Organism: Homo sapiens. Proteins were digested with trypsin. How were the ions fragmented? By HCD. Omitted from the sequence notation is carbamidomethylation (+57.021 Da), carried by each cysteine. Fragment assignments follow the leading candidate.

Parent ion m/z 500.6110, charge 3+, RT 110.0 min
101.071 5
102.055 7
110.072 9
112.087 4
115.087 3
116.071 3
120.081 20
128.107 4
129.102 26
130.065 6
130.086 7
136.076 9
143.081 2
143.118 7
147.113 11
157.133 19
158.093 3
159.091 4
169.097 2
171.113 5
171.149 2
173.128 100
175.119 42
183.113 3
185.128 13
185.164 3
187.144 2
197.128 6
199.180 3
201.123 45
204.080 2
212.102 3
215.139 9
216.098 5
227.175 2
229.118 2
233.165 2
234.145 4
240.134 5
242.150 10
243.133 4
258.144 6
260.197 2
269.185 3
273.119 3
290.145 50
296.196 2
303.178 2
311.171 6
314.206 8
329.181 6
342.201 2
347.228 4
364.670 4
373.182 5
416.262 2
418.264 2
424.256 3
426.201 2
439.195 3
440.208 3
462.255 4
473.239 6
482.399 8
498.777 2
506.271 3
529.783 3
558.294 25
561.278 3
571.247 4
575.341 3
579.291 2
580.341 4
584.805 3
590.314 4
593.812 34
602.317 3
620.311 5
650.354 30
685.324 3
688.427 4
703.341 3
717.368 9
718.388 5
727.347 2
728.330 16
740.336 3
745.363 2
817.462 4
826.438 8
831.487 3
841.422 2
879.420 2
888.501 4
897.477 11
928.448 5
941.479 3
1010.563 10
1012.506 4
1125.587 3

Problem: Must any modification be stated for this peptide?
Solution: Modifications to report: none.

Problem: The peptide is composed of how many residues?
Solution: The peptide has 14 residues.

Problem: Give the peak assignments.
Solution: {"y1": 175.12, "y2": 290.15, "y4": 561.28, "y6": 745.36, "y6^2": 373.18, "y8^2": 473.24, "y9^2": 529.78, "y10^2": 558.29, "y11^2": 593.81, "y12^2": 650.35, "b2": 201.12, "b3": 314.21, "y1-NH3": 158.09, "y2-NH3": 273.12, "y6-H2O": 727.35, "y6-NH3": 728.33, "y6-NH3^2": 364.67, "y7-NH3": 841.42, "y8-NH3": 928.45, "y11-H2O^2": 584.81, "b2-H2O": 183.11, "b3-H2O": 296.20, "b5-H2O": 424.26, "a2": 173.13, "int(GL-CO)": 143.12, "int(LA-CO)": 157.13, "int(GL)": 171.11, "int(LA)": 185.13, "int(LL-CO)": 199.18, "int(LL)": 227.18, "int(GLS-H2O)": 240.13, "int(LAG)": 242.15, "int(GLS)": 258.14, "int(AGLS)": 329.18, "int(PSRDD)": 571.25, "immonium R-NH3": 112.09}

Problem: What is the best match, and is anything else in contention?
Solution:
- SLLAGLSLPSRDDR (confident, 99%)

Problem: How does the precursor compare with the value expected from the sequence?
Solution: By calculation the m/z is 500.6107, which means an error of +0.5 ppm.

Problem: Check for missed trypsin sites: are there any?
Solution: It contains 1, located after R11.

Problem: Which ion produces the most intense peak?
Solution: What appears at m/z 173.128 is a2, namely the first 2 residues (SL), charge 1+, minus CO.